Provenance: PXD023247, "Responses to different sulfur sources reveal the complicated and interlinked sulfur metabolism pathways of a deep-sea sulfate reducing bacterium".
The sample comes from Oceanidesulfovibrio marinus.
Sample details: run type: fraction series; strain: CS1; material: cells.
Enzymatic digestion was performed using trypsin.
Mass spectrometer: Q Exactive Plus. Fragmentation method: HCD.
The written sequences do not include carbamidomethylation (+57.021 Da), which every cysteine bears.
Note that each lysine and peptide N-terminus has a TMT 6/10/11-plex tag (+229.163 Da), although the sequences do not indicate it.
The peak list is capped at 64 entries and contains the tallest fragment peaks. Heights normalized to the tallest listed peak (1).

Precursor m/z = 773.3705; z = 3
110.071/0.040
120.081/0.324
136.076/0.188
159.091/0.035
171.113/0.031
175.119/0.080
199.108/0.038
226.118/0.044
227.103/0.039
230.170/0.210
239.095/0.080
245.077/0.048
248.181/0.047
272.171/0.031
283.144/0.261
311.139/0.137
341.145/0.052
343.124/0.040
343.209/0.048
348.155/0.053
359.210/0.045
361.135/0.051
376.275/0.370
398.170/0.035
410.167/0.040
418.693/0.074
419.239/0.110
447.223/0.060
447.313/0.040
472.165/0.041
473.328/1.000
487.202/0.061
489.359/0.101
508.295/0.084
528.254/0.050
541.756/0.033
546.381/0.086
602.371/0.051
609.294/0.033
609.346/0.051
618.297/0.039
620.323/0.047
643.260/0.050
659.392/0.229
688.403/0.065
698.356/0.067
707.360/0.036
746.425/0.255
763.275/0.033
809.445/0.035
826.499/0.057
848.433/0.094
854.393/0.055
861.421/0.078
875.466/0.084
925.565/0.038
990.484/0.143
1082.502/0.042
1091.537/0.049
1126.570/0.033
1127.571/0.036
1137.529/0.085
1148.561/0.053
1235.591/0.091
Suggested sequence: GAFDSM[Oxidation]LDVFEYGLSHER
Probability: 99%
Calculated monoisotopic mass: 2317.0888 Da
Precursor mass error: +0.4 ppm
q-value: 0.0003
Taxon: Oceanidesulfovibrio marinus
Measured neutral mass: 2317.090 Da
Fragment ions: [(120.081, "imm(F)"), (230.170, "tag ion"), (136.076, "imm(Y)"), (1137.529, "y(9)"), (175.119, "y(1)"), (861.421, "y(7)"), (698.356, "y(6)"), (854.393, "b(6)"), (528.254, "y(4)"), (620.323, "b(4)"), (1082.502, "b(8)"), (110.071, "imm(H)"), (707.360, "b(5)")]